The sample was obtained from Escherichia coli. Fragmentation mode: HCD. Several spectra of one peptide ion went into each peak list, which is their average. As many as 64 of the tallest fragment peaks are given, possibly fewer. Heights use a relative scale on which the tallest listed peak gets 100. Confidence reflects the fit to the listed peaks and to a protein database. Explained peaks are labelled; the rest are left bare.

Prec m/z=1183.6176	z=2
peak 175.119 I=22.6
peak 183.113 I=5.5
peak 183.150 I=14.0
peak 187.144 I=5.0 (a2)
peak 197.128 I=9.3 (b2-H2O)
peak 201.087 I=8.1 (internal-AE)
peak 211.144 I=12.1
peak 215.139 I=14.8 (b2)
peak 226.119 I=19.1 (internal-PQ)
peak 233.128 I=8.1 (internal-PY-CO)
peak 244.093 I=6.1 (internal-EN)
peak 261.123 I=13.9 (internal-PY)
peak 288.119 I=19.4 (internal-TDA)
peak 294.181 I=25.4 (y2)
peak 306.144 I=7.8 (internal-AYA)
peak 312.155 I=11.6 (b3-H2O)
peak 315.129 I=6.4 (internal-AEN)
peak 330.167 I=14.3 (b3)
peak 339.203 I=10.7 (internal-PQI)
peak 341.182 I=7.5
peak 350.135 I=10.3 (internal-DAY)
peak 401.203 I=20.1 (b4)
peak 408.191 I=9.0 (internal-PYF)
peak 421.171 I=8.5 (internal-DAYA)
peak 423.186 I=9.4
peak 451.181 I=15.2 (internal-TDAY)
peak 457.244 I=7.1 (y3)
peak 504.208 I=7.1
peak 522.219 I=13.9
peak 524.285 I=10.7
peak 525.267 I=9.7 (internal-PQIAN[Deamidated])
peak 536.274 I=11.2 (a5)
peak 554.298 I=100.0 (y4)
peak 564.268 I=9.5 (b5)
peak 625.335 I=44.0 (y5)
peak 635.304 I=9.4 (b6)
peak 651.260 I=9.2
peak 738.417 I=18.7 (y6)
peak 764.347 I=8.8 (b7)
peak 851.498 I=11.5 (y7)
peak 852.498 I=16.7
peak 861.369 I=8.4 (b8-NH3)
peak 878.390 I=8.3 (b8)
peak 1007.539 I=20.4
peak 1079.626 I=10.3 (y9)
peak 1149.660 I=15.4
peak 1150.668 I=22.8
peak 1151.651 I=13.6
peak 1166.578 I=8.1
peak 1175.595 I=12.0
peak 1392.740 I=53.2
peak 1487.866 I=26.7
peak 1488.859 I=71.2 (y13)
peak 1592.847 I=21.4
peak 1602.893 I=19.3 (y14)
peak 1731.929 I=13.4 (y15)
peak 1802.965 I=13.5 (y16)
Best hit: ITDAYAENPQIAN[Deamidated]LLLAPYFK (near certain)
Modified residues: deamidation on N13; Monoisotopic mass: 2365.2206 Da; Explained intensity: 66%; Backbone bonds with an ion: 14 of 20; Organism: Escherichia coli